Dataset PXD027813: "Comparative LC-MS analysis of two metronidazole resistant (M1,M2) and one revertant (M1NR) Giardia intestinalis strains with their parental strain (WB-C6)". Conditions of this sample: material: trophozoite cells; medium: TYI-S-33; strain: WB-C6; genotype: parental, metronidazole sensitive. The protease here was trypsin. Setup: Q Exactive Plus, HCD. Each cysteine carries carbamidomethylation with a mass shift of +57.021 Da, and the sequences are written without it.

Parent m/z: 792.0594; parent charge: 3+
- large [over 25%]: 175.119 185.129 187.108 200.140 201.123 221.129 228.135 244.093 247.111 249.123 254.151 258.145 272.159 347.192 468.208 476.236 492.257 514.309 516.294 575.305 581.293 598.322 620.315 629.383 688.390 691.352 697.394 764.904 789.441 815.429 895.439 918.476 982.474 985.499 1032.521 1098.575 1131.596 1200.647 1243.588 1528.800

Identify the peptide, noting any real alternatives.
{"QLQDIVSNSEEVNETLVEAEK": "99%"}

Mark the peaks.
  347.192 y3 +AEK
  476.236 y4 +E
  575.305 y5 +V
  688.390 y6 +L
  789.441 y7 +T
  918.476 y8 +E
  1032.521 y9 +N
  1131.596 y10 +V
  598.322 b5
  697.394 b6 +V
  985.499 b9 +SNS
  1243.588 b11 +EE
  258.145 y2-H2O
  468.208 b4-NH3
  581.293 b5-NH3

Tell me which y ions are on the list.
y3, y4, y5, y6, y7, y8, y9 and y10.